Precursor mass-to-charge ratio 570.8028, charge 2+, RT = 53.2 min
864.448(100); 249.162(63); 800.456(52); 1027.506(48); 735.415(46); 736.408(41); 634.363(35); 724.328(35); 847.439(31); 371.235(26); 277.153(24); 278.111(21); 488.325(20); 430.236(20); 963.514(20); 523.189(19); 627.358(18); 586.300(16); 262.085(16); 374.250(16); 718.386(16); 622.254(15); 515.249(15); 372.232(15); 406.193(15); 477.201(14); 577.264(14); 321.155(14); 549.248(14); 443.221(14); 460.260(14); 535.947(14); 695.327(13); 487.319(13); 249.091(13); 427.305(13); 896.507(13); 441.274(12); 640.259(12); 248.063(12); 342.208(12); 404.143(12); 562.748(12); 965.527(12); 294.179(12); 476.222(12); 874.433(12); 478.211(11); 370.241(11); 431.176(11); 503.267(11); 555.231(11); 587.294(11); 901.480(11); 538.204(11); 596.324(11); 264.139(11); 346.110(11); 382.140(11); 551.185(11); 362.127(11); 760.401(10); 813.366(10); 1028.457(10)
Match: LYETM[Oxidation]VQKL
ID confidence: 0.99
Modifications: oxidation on M5 | Error: +1.2 ppm | Matched intensity: 38% | Bond coverage: 5 of 8 | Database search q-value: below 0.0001 | Protein match: Saccharopine dehydrogenase [NAD(+), L-lysine-forming] (lys3, Q09694) | Organism: Schizosaccharomyces pombe | Residues whose order the peaks leave open: V6-L9
Interpreted peaks: 864.448 (y7) | 249.162 (a2) | 1027.506 (y8) | 735.415 (y6) | 634.363 (y5) | 847.439 (y7-NH3) | 371.235 (y3-NH3) | 277.153 (b2) | 963.514 (y8-CH4SO) | 718.386 (y6-NH3) | 406.193 (b3) | 477.201 (internal ETM[Oxidation]V) | 487.319 (y4) | 370.241 (y3-H2O)

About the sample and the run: The sample was obtained from Schizosaccharomyces pombe 927. Conditions of this sample: material: mitochondria; extract: anti-cMyc immunoprecipitate. Enzyme used for proteolysis: trypsin. Mass spectrometer: timsTOF Pro.